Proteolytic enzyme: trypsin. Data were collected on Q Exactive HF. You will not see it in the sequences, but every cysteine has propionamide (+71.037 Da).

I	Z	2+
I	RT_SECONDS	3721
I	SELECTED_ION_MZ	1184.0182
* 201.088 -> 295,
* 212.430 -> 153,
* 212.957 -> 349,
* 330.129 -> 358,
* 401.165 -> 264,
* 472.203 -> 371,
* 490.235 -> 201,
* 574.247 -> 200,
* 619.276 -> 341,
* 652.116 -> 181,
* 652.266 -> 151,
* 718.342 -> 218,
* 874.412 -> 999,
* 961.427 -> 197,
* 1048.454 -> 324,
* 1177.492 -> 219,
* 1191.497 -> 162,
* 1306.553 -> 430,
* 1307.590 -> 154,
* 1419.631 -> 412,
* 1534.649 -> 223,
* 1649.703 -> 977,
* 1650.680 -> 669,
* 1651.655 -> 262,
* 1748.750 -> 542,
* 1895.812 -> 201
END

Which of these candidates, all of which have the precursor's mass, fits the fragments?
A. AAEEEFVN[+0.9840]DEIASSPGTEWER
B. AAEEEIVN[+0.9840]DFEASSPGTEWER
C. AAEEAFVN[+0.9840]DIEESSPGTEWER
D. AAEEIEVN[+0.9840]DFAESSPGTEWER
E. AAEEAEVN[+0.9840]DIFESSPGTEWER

The answer is C. Matched b and y ions stand at 7 for A, 7 for B, 15 for C, 8 for D and 10 for E.

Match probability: 0.99
Peak assignments: AE internal = 201.088 | AEE internal = 330.129 | b4 = 401.165 | b5 = 472.203 | y3 = 490.235 | b6 = 619.276 | b7 = 718.342 | y7 = 874.412 | y8 = 961.427 | y9 = 1048.454 | y10 = 1177.492 | y11 = 1306.553 | y12 = 1419.631 | y13 = 1534.649 | y14 = 1649.703 | b17 = 1748.750 | y16 = 1895.812